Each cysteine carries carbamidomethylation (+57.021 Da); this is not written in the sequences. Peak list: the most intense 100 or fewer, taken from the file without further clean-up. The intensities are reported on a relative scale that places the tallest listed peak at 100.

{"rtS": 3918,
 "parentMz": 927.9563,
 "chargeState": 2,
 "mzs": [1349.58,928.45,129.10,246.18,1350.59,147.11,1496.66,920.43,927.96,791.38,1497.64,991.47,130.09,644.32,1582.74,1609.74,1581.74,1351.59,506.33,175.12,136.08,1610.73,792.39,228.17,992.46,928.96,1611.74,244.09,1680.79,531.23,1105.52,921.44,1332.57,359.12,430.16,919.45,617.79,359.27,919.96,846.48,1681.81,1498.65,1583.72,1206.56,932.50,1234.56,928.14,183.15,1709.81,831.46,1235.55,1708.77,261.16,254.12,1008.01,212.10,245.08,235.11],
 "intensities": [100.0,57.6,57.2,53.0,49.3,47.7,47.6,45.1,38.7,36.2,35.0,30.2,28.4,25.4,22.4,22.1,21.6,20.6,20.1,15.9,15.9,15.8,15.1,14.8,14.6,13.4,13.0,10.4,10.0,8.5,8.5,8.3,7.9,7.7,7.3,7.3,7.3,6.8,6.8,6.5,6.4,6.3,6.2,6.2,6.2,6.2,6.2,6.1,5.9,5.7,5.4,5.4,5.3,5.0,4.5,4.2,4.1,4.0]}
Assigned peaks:
mz,ion
147.11,y1
246.18,y2
359.27,y3
506.33,y4
531.23,b4
644.32,b5
791.38,b6
920.43,b7
991.47,b8
1105.52,b9
1234.56,b10
617.79,b10++
1349.58,b11
1496.66,b12
1609.74,b13
1708.77,b14
129.10,y1-H2O
130.09,y1-NH3
228.17,y2-H2O
254.12,b2-NH3
1332.57,b11-NH3
1206.56,a10
1581.74,a13
919.45,precursor-NH3++
927.96,precursor++
244.09,int(NE)
245.08,int(ED)
261.16,int(LF)
359.12,int(NED)
430.16,int(ANED)
792.39,b6 isotope
919.96,precursor-NH3++ isotope
921.44,b7 isotope
1350.59,b11 isotope
1351.59,b11 2nd isotope
1582.74,a13 isotope
Call: NREMLFEANEDFIVK, high
Mods: none
Chemical formula: C82H127N21O26S
Intensity explained: 75%
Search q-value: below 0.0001
From protein: Ras GTPase-activating-like protein IQGAP1 (DPMN_106592, A0A9D4K591)
Position in protein: 859-873
Taxon: Dreissena polymorpha
Residues whose order the peaks leave open: N1-M4

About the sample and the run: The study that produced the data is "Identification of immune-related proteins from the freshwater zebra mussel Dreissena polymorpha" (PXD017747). The sample originates from Dreissena polymorpha. The proteins underwent trypsin digestion. Instrument | Q Exactive HF.